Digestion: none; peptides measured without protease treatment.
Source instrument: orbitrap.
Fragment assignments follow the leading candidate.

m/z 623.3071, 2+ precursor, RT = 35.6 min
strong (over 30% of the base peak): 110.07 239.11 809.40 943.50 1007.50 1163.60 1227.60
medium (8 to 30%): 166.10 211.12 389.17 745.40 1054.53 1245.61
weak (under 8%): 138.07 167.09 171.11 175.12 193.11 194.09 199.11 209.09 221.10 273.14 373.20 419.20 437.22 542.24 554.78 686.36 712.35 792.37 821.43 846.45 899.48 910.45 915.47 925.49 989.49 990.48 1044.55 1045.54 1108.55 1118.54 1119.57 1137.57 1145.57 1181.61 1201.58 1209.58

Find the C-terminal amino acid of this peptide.
The residue is arginine (R).

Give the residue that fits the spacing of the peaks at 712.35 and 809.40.
Subtraction gives 97.05, which matches the residue mass of proline (P) (97.05).

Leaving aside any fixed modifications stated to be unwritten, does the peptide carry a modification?
Yes. Modification list: oxidation on M9.

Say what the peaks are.
175.12,y1 +R
542.24,y4 +YM(ox)G
712.35,y6 +GI
809.40,y7 +P
910.45,y8 +T
1007.50,y9 +P
1108.55,y10 +T
554.78,y10²⁺
239.11,b2 +HT
437.22,b4 +PT
745.40,y7-CH4SO
792.37,y7-NH3
846.45,y8-CH4SO
943.50,y9-CH4SO
989.49,y9-H2O
990.48,y9-NH3
1044.55,y10-CH4SO
221.10,b2-H2O
419.20,b4-H2O
686.36,b7-H2O
211.12,a2
1245.61,precursor
171.11,int(GI)
199.11,int(TP)
110.07,immonium H

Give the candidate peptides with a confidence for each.
HTPTPGIYM(ox)GR
Chance of being right: 99%

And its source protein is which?
Transformer-2 protein homolog alpha (TRA2A, Q13595), residues 201 to 211; number of other genes with the same peptide: 1.

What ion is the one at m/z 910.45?
The ion y8 gives the peak at m/z 910.45; it corresponds to the last 8 residues (TPGIYMGR), charge 1+.

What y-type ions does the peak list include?
y1, y4, y6, y7, y8, y9 and y10.

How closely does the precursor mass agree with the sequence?
The expected m/z is 623.3059, making the error +2.0 ppm.